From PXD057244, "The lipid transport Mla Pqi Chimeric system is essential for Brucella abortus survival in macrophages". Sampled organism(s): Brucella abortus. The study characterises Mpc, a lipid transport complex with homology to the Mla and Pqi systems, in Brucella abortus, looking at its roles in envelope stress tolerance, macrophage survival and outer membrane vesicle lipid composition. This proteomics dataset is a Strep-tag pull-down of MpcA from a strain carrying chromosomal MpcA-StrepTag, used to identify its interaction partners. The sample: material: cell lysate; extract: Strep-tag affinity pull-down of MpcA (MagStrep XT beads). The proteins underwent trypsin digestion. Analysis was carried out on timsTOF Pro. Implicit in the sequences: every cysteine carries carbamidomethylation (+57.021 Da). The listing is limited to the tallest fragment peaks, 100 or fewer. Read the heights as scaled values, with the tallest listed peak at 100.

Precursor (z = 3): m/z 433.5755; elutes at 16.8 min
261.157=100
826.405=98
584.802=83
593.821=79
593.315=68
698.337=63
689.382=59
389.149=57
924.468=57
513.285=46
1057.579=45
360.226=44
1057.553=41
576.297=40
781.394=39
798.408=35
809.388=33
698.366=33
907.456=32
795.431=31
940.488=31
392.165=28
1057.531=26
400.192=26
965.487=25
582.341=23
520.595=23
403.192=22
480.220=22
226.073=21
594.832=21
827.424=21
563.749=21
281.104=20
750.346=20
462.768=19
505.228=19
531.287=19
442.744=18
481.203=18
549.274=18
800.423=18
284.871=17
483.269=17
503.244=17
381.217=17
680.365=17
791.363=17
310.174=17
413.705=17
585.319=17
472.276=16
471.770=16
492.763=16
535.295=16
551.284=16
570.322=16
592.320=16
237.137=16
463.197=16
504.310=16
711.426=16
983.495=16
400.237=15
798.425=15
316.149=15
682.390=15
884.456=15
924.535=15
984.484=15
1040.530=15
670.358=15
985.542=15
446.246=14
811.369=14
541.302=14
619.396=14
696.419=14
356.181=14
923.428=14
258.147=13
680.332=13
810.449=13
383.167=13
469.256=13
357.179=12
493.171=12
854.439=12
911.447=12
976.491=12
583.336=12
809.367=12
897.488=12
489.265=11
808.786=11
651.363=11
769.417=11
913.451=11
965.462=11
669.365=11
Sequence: IQDRPLSEVGGK
Certainty: 0.99
Could also be: nothing close
Formula: C55H95N17O19
Monoisotopic mass: 1297.6990 Da
Precursor error: +4.3 ppm
Intensity explained: 31%
Bond coverage: 9 of 11
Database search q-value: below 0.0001
Protein: Porphobilinogen deaminase (hemC, Q57B08)
Residues: 55-66
Precursor neutral mass: 1297.705 Da
Matched peaks: 261.157 y3; 360.226 y4; 489.265 y5; 576.297 y6; 689.382 y7; 471.770 y9++; 1057.553 y10; 593.315 y11++; 357.179 b3; 513.285 b4; 810.449 b7; 769.417 y8-NH3; 924.535 y9-H2O; 462.768 y9-H2O++; 1040.530 y10-NH3; 584.802 y11-NH3++; 592.320 b5-H2O; 316.149 SEV internal; 400.192 QDR internal; 472.276 y9++ iso1; 593.821 y11++ iso1